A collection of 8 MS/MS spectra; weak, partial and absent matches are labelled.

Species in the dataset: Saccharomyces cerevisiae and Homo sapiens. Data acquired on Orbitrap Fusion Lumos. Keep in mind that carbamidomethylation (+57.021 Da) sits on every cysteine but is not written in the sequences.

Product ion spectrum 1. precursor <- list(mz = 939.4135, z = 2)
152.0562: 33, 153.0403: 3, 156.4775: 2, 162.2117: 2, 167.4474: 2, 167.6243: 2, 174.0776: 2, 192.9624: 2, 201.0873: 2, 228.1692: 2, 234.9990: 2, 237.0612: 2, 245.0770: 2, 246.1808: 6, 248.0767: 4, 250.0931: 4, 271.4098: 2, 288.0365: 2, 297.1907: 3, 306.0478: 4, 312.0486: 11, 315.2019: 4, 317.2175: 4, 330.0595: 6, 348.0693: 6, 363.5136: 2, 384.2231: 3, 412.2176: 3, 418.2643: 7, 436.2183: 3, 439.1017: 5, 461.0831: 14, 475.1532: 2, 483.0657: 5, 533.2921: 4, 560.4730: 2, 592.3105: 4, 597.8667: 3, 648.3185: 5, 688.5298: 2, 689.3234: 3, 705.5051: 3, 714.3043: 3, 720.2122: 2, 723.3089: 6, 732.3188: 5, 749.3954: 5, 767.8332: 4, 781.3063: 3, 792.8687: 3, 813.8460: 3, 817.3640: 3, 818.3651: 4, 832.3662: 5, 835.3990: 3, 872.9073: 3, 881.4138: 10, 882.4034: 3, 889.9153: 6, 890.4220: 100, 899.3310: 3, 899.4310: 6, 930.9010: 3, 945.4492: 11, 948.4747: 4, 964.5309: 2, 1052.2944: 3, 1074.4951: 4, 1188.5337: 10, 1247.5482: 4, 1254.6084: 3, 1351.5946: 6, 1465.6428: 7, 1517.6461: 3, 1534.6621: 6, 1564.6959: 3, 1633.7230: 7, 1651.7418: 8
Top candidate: KSVNYNELS[+79.9663]DDDTAVK
Reliability: near certain
Molecular formula: C75H121N20O34P | Precursor error: +1.7 ppm | Residues whose order the peaks leave open: K1-V3, N4-Y5, N6-E7, S9-D10, V15-K16
Identified fragments:
228.1692 y2-H2O
246.1808 y2
297.1907 b3-H2O
315.2019 b3
317.2175 y3
412.2176 b4-NH3
418.2643 y4
533.2921 y5
592.3105 b5
648.3185 y6
689.3234 b6-NH3
732.3188 b13-H3PO4 2+
767.8332 b14-H3PO4 2+
781.3063 b13 2+
818.3651 b7-NH3
832.3662 y8-H3PO4
835.3990 b7
890.4220 prec-H3PO4 2+
930.9010 prec-NH3 2+
945.4492 y9-H3PO4
948.4747 b8
1074.4951 y10-H3PO4
1188.5337 y11-H3PO4
1247.5482 b11-H3PO4
1351.5946 y12-H3PO4
1465.6428 y13-H3PO4
1534.6621 b14-H3PO4
1564.6959 y14-H3PO4
1633.7230 b15-H3PO4
1651.7418 y15-H3PO4

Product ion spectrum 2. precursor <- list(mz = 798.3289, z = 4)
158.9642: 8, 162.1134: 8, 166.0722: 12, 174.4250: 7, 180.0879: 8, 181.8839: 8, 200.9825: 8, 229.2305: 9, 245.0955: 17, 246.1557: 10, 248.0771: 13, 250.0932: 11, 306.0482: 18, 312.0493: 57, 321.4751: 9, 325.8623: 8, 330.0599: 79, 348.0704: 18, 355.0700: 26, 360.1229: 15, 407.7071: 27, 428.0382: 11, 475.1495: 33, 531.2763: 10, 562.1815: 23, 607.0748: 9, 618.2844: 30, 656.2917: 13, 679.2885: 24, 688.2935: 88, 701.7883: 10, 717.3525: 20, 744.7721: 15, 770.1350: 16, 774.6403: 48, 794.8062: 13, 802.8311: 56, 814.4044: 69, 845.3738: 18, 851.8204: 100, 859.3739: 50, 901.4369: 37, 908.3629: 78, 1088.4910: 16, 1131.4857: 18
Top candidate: no confident match

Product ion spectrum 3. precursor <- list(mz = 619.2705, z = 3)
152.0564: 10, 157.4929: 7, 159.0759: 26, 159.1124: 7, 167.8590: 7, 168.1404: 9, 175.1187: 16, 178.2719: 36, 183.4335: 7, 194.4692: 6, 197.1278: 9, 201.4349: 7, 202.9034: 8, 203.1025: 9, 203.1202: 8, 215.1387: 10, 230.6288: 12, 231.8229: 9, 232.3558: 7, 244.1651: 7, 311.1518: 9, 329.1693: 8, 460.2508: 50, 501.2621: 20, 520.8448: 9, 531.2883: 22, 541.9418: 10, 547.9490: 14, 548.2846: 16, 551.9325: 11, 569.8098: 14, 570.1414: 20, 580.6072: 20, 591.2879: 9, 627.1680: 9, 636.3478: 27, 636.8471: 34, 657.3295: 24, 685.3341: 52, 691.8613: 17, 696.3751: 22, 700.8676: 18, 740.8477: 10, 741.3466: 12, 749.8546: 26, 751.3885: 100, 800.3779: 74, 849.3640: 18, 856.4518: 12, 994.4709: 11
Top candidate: not identified

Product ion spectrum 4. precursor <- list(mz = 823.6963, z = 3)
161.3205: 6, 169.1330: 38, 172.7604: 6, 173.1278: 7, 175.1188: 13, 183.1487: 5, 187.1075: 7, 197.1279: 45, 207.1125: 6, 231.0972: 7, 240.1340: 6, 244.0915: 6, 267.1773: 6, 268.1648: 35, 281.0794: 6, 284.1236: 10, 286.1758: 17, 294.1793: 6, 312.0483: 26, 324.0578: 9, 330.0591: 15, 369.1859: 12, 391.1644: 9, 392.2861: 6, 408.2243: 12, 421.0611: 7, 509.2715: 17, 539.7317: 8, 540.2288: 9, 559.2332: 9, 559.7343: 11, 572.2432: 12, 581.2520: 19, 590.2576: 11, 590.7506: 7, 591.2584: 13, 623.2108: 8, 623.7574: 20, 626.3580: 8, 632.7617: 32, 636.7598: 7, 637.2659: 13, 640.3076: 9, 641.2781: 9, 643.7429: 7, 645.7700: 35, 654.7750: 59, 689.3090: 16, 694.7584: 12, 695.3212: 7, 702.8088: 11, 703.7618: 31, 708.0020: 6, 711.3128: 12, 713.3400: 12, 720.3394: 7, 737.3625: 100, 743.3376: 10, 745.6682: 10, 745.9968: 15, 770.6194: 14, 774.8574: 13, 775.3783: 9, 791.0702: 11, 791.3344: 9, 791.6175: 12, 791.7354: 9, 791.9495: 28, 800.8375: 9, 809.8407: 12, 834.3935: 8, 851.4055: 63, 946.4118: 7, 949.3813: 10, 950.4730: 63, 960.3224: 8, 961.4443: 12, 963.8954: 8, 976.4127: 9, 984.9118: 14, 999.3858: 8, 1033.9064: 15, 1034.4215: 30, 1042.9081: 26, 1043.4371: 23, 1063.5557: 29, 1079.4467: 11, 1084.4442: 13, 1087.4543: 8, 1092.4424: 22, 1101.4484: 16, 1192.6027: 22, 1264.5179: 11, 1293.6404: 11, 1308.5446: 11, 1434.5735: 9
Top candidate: T[+79.9663]SHSTHTTNETEIVNPMTNFK
Reliability: long shot
Competing matches: TSHS[+79.9663]THTTNETEIVNPMTNFK - long shot; TS[+79.9663]HSTHTTNETEIVNPMTNFK - long shot; TSHST[+79.9663]HTTNETEIVNPMTNFK - long shot
Identified fragments for the leading candidate:
294.1793 y2
369.1859 y6 2+
408.2243 y3
509.2715 y4
539.7317 b10-H3PO4 2+
540.2288 b10-H3PO4 2+ M+1
590.2576 b11-H3PO4 2+
590.7506 b11-H3PO4 2+ M+1
591.2584 internal PMTNF
640.3076 y5
654.7750 b12-H3PO4 2+
694.7584 b12-H2O 2+
703.7618 b12 2+
711.3128 b13-H3PO4 2+
720.3394 y6-NH3
737.3625 y6
800.8375 b14-H2O 2+
809.8407 b14 2+
834.3935 y7-NH3
851.4055 y7
950.4730 y8
1063.5557 y9
1079.4467 b19-H2O 2+
1192.6027 y10
1293.6404 y11
1308.5446 b12-H3PO4

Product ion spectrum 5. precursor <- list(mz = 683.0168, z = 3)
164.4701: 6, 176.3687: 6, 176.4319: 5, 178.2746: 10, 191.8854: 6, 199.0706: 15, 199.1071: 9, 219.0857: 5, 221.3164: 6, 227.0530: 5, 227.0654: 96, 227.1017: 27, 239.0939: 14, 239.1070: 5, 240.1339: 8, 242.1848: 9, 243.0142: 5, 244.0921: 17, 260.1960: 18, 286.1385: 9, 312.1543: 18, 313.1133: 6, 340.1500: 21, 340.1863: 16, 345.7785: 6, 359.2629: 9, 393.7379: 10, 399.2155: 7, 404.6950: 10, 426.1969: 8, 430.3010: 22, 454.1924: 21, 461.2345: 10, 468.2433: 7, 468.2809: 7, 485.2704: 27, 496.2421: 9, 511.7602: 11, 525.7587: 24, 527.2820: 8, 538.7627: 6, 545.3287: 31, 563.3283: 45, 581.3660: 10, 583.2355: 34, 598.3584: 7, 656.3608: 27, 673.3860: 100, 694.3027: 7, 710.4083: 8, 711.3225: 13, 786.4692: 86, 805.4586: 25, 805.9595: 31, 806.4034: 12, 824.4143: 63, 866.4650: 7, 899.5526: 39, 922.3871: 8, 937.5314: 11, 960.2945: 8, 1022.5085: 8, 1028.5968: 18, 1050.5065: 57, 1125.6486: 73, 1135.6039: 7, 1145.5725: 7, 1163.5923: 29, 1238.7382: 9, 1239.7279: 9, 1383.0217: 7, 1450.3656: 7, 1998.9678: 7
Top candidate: [+42.0106]-S[+79.9663]DINEKLPELLQDAVLK
Reliability: near certain
Molecular formula: C87H148N21O33P | Precursor error: -0.0 ppm | Residues whose order the peaks leave open: S1-I3, N4-K6, L16-K17
Identified fragments:
199.1071 internal PE-CO
227.0654 b2-H3PO4
227.1017 internal PE
242.1848 y2-H2O
244.0921 internal NE
260.1960 y2
286.1385 internal DAV
340.1500 b3-H3PO4
340.1863 internal LPE
359.2629 y3
393.7379 y7 2+
430.3010 y4
454.1924 b4-H3PO4
461.2345 b8-H3PO4 2+
468.2809 internal EKLP
485.2704 internal INEK
525.7587 b9-H3PO4 2+
545.3287 y5
563.3283 y10 2+
583.2355 b5-H3PO4
656.3608 y6-NH3
673.3860 y6
711.3225 b6-H3PO4
786.4692 y7
805.4586 y14 2+
805.9595 y14 2+ M+1
824.4143 b7-H3PO4
899.5526 y8
922.3871 b7
1028.5968 y9
1050.5065 b9-H3PO4
1125.6486 y10
1163.5923 b10-H3PO4
1238.7382 y11
1239.7279 y11 M+1

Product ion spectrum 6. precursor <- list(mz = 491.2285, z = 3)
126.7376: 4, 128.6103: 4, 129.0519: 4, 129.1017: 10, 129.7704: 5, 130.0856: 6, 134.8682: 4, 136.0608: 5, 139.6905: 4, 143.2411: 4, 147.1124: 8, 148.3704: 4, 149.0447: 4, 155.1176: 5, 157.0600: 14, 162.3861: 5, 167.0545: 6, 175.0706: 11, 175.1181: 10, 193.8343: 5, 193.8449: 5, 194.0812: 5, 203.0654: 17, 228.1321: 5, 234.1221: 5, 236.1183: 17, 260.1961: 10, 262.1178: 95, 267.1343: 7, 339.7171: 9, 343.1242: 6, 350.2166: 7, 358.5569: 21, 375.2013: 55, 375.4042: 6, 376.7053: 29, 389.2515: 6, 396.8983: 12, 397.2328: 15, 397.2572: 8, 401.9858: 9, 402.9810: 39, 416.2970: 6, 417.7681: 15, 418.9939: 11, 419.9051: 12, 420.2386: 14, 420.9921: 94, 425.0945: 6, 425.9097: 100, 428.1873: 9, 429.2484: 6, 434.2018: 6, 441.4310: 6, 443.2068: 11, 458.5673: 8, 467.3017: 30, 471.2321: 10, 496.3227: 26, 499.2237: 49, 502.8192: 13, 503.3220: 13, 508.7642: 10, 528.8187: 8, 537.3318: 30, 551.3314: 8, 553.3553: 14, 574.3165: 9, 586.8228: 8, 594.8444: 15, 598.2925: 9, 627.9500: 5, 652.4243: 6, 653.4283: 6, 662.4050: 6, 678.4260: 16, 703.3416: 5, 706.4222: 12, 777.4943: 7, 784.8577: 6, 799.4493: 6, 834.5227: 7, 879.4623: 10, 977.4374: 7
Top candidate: RSDS[+79.9663]AVS[+79.9663]IVHLK
Reliability: likely
Competing matches: RS[+79.9663]DSAVS[+79.9663]IVHLK - long shot
Identified fragments for the leading candidate:
129.1017 y1-H2O
130.0856 y1-NH3
147.1124 y1
260.1961 y2
339.7171 y6-H3PO4 2+
389.2515 y7-H3PO4 2+
397.2572 y3
428.1873 b4-H3PO4
429.2484 y7-H2O 2+
458.5673 prec-H3PO4 3+
496.3227 y4
499.2237 b5-H3PO4
598.2925 b6-H3PO4
678.4260 y6-H3PO4
777.4943 y7-H3PO4
977.4374 b9-H3PO4

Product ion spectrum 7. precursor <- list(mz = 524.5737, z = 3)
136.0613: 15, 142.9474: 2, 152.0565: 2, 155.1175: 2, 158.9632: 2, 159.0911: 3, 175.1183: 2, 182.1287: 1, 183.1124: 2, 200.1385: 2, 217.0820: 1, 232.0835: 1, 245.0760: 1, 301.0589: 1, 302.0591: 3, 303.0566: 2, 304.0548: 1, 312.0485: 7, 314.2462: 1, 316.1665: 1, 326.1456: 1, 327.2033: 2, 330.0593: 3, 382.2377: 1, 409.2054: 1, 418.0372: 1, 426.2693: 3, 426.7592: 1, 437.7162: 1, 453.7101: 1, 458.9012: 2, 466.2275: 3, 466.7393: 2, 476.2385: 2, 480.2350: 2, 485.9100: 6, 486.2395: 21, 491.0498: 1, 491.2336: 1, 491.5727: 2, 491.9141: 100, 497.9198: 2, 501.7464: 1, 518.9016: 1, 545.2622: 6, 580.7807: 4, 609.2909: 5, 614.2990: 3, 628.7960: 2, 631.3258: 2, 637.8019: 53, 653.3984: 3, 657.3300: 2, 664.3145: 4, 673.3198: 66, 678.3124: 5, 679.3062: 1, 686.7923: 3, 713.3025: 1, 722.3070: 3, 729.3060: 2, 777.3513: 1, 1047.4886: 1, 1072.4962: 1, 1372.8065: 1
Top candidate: KAGGASAGGWGSS[+79.9663]RSR
Reliability: long shot
Competing matches: KAGGASAGGWGSSRS[+79.9663]R - long shot; KAGGASAGGWGS[+79.9663]SRSR - long shot
Identified fragments for the leading candidate:
159.0911 Imm-W
175.1183 y1
182.1287 b2-H2O
183.1124 b2-NH3
200.1385 b2
316.1665 y6-H3PO4 2+
409.2054 y7-H3PO4 2+
437.7162 y8-H3PO4 2+
466.2275 y9-H3PO4 2+
491.9141 prec-H3PO4 3+
501.7464 y10-H3PO4 2+
518.9016 prec-NH3 3+
545.2622 y11-H3PO4 2+
580.7807 y12-H3PO4 2+
609.2909 y13-H3PO4 2+
631.3258 y6-H3PO4
637.8019 y14-H3PO4 2+
657.3300 b9
673.3198 y15-H3PO4 2+
686.7923 y14 2+
713.3025 y15-H2O 2+
722.3070 y15 2+
729.3060 y6

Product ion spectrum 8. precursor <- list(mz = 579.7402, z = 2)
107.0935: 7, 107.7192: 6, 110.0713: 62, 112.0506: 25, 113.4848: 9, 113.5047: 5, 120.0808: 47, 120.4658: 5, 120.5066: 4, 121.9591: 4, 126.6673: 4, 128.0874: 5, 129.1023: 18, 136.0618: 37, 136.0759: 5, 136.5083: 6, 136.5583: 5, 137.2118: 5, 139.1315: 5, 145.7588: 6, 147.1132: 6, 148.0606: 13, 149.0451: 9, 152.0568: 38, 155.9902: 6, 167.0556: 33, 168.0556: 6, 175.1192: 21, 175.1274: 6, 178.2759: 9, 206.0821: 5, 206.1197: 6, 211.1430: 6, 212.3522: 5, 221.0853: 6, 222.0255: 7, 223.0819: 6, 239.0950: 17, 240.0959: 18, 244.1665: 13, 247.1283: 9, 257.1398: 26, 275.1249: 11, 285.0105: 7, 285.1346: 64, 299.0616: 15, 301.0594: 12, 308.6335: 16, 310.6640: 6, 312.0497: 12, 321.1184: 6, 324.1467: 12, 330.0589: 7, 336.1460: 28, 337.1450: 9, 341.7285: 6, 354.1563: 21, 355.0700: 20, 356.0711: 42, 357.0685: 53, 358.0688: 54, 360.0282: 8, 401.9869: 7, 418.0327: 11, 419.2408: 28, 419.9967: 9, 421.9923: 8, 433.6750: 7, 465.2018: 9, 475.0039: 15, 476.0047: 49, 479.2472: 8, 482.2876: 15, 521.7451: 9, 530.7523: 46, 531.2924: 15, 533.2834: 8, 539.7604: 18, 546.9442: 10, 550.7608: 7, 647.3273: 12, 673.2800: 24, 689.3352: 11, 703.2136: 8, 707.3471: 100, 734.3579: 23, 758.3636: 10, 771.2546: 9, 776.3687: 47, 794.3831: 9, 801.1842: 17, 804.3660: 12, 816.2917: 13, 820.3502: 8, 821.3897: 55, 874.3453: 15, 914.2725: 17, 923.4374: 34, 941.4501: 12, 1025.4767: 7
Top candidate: HFS[+79.9663]PSFSNR
Reliability: near certain
Molecular formula: C48H68N15O17P | Precursor error: +0.3 ppm | Residues whose order the peaks leave open: H1-F2, P4-N8
Identified fragments:
110.0713 Imm-H
120.0808 Imm-F
175.1192 y1
257.1398 a2
285.1346 b2
354.1563 b3-H3PO4
530.7523 prec-H3PO4 2+
689.3352 y6-H2O
707.3471 y6
776.3687 y7-H3PO4
874.3453 y7
923.4374 y8-H3PO4